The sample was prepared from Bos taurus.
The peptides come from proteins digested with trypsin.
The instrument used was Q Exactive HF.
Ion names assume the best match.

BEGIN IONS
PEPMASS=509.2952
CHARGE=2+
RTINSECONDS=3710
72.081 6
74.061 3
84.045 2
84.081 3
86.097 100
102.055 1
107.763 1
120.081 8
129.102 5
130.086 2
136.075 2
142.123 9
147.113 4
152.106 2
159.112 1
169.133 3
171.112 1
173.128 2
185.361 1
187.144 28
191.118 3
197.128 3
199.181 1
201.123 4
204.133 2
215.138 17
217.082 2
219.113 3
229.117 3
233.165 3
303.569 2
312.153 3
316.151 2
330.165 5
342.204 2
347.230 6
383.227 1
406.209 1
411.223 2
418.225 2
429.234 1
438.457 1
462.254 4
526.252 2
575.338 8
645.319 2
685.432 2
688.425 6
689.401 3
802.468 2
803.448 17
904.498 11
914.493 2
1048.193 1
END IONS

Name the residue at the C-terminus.
That is lysine (K).

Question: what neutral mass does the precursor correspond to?
By the relation M = (m/z − 1.00728) × 2, M is 1016.576 Da.

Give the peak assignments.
{"y1 +K": 147.11, "y3 +SI": 347.23, "y4 +D": 462.25, "y5 +L": 575.34, "y6 +I": 688.43, "y7 +D": 803.45, "y8 +T": 904.50, "b2 +IT": 215.14, "b3 +D": 330.17, "y1-H2O": 129.10, "y1-NH3": 130.09, "b2-H2O": 197.13, "b3-H2O": 312.15, "a2": 187.14, "internal SI-CO": 173.13, "internal SI": 201.12, "internal TD": 217.08, "internal DI": 229.12, "internal LDS": 316.15, "internal DIL": 342.20, "internal ILDS": 429.23, "imm(T)": 74.06, "imm(K-NH3)": 84.08, "imm(L/I)": 86.10}

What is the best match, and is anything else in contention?
1) ITDILDSIK [99%]

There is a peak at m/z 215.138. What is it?
Peak at m/z 215.138, assigned b2: the first 2 residues (IT), charge 1+.

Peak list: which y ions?
y1, y3, y4, y5, y6, y7 and y8.